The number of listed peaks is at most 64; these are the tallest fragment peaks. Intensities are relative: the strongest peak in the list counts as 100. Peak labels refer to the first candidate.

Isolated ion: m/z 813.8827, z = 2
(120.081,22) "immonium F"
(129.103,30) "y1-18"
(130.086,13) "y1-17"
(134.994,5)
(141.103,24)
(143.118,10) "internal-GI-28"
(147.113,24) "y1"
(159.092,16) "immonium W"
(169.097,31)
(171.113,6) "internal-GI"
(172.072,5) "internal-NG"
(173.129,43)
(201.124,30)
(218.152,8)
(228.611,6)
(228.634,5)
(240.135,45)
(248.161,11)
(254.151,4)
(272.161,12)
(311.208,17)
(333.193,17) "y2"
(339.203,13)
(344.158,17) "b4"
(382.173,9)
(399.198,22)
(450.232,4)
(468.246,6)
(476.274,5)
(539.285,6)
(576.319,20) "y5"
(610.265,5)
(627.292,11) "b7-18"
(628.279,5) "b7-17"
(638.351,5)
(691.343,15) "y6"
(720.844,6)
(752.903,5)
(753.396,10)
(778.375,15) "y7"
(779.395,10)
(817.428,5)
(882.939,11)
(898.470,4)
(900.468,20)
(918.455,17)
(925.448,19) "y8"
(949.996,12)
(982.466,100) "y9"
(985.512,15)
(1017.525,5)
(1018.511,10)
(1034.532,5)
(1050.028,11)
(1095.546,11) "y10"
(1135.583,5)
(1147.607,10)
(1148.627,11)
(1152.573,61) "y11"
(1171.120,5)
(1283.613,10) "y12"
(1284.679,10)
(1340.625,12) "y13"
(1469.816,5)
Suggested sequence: ATNGMGIGFSN[Deamidated]GSVWK (0.99)
Calculated mass: 1625.7508 Da
Share of listed intensity explained: 46%
Backbone bonds with an ion: 11 of 15
From protein: Cytochrome P450 2C54 (Cyp2c54, Q6XVG2)
Position in protein: 106-121
Observed mass: 1625.751 Da

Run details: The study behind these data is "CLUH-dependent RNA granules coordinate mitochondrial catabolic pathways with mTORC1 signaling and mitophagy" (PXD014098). This one is from Mus musculus. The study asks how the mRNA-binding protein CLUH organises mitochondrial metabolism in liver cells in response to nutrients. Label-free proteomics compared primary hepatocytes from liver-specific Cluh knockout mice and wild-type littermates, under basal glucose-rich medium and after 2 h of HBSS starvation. Proteins extracted in 4% SDS, acetone precipitated, reduced/alkylated, LysC/trypsin digested, SDB-RPS StageTip desalted; Easy nLC 1000 with 50 cm C18 column, 240 min gradient, Q Exactive Plus DDA top10 HCD; MaxQuant LFQ. Proteolytic enzyme: trypsin. Fragmentation by HCD.